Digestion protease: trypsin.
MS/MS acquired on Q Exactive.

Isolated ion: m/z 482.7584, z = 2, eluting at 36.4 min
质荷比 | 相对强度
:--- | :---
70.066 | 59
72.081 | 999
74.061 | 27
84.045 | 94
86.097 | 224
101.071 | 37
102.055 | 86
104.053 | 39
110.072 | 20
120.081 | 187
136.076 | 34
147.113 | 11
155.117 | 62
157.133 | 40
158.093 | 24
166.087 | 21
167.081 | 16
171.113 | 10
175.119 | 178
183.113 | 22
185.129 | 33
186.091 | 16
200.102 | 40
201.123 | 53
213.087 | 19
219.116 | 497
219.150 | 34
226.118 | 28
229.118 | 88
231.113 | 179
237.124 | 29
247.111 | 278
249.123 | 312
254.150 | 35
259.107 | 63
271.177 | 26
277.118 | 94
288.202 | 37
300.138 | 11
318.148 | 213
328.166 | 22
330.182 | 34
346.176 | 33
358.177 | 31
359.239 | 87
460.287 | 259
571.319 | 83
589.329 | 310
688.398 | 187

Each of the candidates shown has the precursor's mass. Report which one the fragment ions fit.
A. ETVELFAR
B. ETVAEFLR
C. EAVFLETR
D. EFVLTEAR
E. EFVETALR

The answer is EFVETALR, option E.

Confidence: almost certain
Peak labels: {"y1": 175.12, "y2": 288.20, "y3": 359.24, "y4": 460.29, "y5": 589.33, "y6": 688.40, "b2": 277.12, "y1-NH3": 158.09, "y2-NH3": 271.18, "y5-H2O": 571.32, "b2-H2O": 259.11, "b3-H2O": 358.18, "a1": 102.06, "a2": 249.12, "int. AL-CO": 157.13, "int. AL": 185.13, "int. VE-CO": 201.12, "int. VE": 229.12, "immonium V": 72.08, "immonium T": 74.06, "immonium E-H2O": 84.05, "immonium L/I": 86.10, "immonium F": 120.08}